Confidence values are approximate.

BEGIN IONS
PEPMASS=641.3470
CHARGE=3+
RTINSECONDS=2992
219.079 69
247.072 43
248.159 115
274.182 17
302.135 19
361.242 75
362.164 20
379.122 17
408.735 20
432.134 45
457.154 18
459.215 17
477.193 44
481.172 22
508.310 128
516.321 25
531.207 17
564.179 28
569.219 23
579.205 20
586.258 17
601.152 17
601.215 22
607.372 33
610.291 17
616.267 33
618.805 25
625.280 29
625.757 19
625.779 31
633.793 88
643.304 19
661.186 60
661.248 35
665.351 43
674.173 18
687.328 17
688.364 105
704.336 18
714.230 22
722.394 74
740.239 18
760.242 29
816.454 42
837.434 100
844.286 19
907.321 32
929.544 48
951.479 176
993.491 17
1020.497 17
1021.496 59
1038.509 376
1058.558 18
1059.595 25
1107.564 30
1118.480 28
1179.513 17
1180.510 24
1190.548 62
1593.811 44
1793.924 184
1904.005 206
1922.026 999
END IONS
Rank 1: KSLTYAAQ(deam)ELKGDELVR, probability 65%
Neutral mass: 1921.019 Da
Explained peaks:
- y2+, 274.182
- y7++, 408.735
- y4+, 516.321
- y12++, 665.351
- y6+, 688.364
- y7+, 816.454
- y8+, 929.544
- b9+, 993.491
- y14+, 1593.811
- y16+, 1793.924
- precursor+, 1922.026

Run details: In terms of species, the sample is from Flavobacterium johnsoniae. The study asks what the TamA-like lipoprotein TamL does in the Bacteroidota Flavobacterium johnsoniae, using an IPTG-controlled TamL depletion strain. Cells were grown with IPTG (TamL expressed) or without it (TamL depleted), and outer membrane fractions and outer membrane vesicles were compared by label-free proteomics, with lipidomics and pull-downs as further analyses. Recorded for this sample: medium: CYE medium. Enzyme used for proteolysis: trypsin. The experiment used timsTOF Pro as its mass spectrometer.